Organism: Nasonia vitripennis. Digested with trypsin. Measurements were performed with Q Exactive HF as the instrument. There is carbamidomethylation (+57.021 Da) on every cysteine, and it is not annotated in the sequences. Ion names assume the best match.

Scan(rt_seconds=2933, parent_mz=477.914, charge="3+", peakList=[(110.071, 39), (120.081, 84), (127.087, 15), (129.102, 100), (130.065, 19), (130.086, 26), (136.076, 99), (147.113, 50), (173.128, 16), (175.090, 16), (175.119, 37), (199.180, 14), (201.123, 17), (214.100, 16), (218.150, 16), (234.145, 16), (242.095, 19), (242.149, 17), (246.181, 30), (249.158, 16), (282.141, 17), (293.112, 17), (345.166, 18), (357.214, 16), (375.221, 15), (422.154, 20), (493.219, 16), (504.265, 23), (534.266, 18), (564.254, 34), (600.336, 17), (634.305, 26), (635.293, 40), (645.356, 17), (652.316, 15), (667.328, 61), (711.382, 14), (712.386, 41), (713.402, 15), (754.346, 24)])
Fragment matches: y(1) +K at 147.113, y(2) +V at 246.181, y(3) +E at 375.221, y(4) +E at 504.265, y(5) +Y at 667.328, b(6) at 652.316, y(1)-H2O at 129.102, y(1)-NH3 at 130.086, y(3)-H2O at 357.214, b(3)-H2O at 345.166, b(4)-NH3 at 493.219, b(5)-NH3 at 564.254, b(5)-H2O^2 at 282.141, b(6)-H2O at 634.305, b(6)-NH3 at 635.293, int YE at 293.112, int YEE at 422.154, immonium H at 110.071, immonium F at 120.081, immonium Y at 136.076
Suggested sequence: QPHFAAIYEEVK [very strong]
Mods: none
Monoisotopic mass: 1430.7194 Da
Matched intensity: 66%
Cleavages seen: 6 of 11
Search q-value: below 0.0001